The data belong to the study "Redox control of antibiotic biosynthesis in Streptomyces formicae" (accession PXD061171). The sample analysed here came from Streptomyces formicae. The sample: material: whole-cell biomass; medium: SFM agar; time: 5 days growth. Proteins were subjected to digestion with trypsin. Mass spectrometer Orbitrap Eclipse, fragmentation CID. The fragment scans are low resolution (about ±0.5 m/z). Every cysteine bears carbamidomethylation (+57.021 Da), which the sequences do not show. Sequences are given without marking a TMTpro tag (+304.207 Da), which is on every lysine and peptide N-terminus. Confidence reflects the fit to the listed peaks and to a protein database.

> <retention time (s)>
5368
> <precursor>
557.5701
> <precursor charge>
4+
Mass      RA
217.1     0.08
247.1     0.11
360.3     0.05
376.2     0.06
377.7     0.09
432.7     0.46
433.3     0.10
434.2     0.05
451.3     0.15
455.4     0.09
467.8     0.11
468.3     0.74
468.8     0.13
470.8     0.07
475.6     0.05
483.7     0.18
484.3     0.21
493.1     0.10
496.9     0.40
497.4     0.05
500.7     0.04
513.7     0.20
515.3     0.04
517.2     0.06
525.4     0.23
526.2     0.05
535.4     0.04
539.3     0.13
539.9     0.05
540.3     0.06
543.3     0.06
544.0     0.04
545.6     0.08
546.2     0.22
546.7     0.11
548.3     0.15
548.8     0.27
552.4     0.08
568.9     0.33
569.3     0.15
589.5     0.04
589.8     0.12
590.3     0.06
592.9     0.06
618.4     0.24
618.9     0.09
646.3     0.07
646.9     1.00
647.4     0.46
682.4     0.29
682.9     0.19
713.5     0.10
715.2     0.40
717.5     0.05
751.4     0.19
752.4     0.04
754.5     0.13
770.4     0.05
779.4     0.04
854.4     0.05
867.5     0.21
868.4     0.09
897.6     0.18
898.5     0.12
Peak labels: y5^2 467.8; y6^2 525.4; y7^2 568.9; y8^2 618.4; y9^2 646.9; y10^2 682.4; y11^3 493.1; b4 751.4; b5^2 432.7; b7^2 496.9; b8^2 546.2; b9^2 589.8; y2-18 589.5; b4 13C 752.4
Candidate sequences:
1. FLDALAGVSDPETKR (99%)
PTMs: only the fixed ones | Elemental formula: C87[13C]14H165N21[15N]4O30 | Monoisotopic mass: 2226.2505 Da | Error: +0.3 ppm | Explained intensity: 38% | Bonds covered: 7 of 14 | Protein: GMP synthase [glutamine-hydrolyzing] (guaA, A0A291QE45) | Location: 291-305 | Taxon: Streptomyces formicae | Measured neutral mass: 2226.251 Da